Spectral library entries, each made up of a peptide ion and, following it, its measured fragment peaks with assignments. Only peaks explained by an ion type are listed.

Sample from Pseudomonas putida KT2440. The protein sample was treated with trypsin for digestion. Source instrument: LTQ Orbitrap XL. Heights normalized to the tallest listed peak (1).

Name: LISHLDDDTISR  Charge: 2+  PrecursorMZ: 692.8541
110.07 / 0.43 [imm(H)]
175.12 / 0.34 [y1]
199.18 / 0.44 [a2]
225.10 / 0.44 [int(SH)]
227.17 / 0.06 [b2]
338.18 / 0.06 [int(ISH)]
451.26 / 0.05 [b4]
476.28 / 0.05 [y4]
536.26 / 0.55 [y9^2]
579.77 / 1.00 [y10^2]
636.31 / 0.12 [y11^2]
683.85 / 0.11 [precursor-H2O^2]
821.36 / 0.61 [y7]
934.44 / 0.73 [y8]
1071.51 / 0.13 [y9]
1158.53 / 0.44 [y10]
Estimated confidence: near certain

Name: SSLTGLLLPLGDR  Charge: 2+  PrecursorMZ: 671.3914
175.12 / 0.37 [y1]
201.12 / 0.04 [int(SL)]
215.14 / 0.08 [int(LT)]
270.15 / 0.29 [b3-H2O]
389.21 / 0.08 [b4]
541.30 / 0.04 [b6-H2O]
557.30 / 1.00 [y5]
783.47 / 0.79 [y7]
896.56 / 0.12 [y8]
953.58 / 0.61 [y9]
1054.63 / 0.40 [y10]
Estimated confidence: near certain

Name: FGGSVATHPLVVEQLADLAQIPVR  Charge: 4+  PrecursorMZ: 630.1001
175.12 / 0.21 [y1]
200.10 / 0.15 [int(AQ)]
201.12 / 0.07 [int(VE-CO)]
229.12 / 0.15 [int(VE)]
300.15 / 0.14 [int(LAD)]
357.18 / 0.06 [int(VEQ)]
371.24 / 0.79 [y3]
484.33 / 0.37 [y4]
533.78 / 0.14 [b11^2]
583.32 / 0.06 [b12^2]
612.38 / 0.98 [y5]
647.84 / 0.14 [b13^2]
683.42 / 1.00 [y6]
711.87 / 0.36 [b14^2]
796.51 / 0.14 [y7]
911.53 / 0.69 [y8]
982.57 / 0.31 [y9]
1066.57 / 0.34 [b11]
1165.63 / 0.14 [b12]
1294.68 / 0.07 [b13]
Estimated confidence: near certain

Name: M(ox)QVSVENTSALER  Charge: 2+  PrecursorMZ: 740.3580
175.12 / 0.08 [y1]
212.10 / 0.04 [b2-CH4SO]
259.07 / 0.13 [b2-NH3]
276.10 / 0.61 [b2]
311.17 / 0.19 [b3-CH4SO]
375.17 / 0.67 [b3]
575.32 / 0.02 [y5]
676.35 / 0.02 [y6]
790.40 / 0.15 [y7]
919.44 / 0.42 [y8]
1018.52 / 0.24 [y9]
1105.54 / 1.00 [y10]
1204.61 / 0.49 [y11]
Estimated confidence: near certain

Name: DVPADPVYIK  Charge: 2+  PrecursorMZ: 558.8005
84.08 / 0.15 [imm(K-NH3)]
86.10 / 0.75 [imm(L/I)]
129.10 / 0.36 [y1-H2O]
130.09 / 0.07 [y1-NH3]
141.10 / 0.19 [int(PA-CO)]
147.11 / 0.24 [y1]
169.10 / 0.20 [int(PA)]
187.11 / 0.80 [a2]
215.10 / 0.03 [b2]
284.12 / 0.22 [int(PAD)]
451.75 / 1.00 [y8^2]
619.38 / 0.41 [y5]
643.31 / 0.10 [int(PADPVY)]
734.41 / 0.13 [y6]
805.44 / 0.24 [y7]
902.50 / 0.23 [y8]
Estimated confidence: near certain